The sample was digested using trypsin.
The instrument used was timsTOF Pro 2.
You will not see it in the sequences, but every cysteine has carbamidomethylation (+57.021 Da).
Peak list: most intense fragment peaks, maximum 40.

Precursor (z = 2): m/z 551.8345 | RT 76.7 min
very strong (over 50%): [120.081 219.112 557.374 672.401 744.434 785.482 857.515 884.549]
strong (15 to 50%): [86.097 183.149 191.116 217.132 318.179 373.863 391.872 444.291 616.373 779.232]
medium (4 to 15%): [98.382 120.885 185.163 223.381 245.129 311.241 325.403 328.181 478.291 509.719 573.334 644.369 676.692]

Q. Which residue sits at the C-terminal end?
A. The residue is arginine (R).

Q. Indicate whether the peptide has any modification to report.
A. None.

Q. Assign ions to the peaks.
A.
ion	m/z
Imm-L/I	86.097
Imm-F	120.081
a2+	191.116
b2+	219.112
b3+	318.179
y4+	444.291
y5+	557.374
y6+	672.401
y7+	785.482
y8+	884.549

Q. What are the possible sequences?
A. FAVLDIGLVR [0.99]